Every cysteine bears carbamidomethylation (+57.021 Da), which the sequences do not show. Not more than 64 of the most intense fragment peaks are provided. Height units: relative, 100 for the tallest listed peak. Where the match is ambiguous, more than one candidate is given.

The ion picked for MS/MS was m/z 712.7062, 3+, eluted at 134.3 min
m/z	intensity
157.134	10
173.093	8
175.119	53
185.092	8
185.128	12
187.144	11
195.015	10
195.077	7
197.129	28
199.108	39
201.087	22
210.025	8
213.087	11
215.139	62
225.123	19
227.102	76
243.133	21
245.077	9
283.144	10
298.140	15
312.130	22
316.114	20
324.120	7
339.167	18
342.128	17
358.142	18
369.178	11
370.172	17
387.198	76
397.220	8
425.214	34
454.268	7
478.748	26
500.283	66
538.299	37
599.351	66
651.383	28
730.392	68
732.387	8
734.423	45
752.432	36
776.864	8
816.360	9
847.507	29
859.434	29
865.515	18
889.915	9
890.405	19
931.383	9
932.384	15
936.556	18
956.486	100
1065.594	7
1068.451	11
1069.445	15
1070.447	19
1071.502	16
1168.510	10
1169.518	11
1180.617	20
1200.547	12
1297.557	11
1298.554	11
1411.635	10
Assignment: SSHLLLTLAEDPEMVLPDR
Reliability: 50%
Competing matches: SSHLILTLAEDPEMVLPDR, probability 50%
Mass alone cannot separate the I and L versions.
Neutral mass: 2135.097 Da
Peaks accounted for (best match):
y1 175.12
y3 387.20
y4 500.28
y5 599.35
y6 730.39
y7 859.43
y8 956.49
y8 2+ 478.75
y10 1200.55
b3 312.13
b4 425.21
b5 538.30
b6 651.38
b7 752.43
b8 865.52
b9 936.56
b10 1065.59
b11 1180.62
y3-NH3 370.17
b7-H2O 734.42
b8-H2O 847.51
a4 397.22
internal-LA-CO 157.13
internal-AE-CO 173.09
internal-DP-CO 185.09
internal-LA 185.13
internal-LT-CO 187.14
internal-LT-H2O 197.13
internal-PE-CO 199.11
internal-AE 201.09
internal-DP 213.09
internal-LT 215.14
internal-PE 227.10
internal-ED 245.08
internal-AED 316.11
internal-EDP-H2O 324.12
internal-EDP 342.13
internal-PEM 358.14

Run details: The study's record names Leishmania tarentolae and Trypanosoma cruzi cruzi. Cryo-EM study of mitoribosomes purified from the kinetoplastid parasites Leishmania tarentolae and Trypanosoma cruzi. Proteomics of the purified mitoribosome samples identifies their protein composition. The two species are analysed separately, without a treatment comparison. Digestion: trypsin. The mass spectrometer used was Q Exactive, with HCD as the fragmentation method.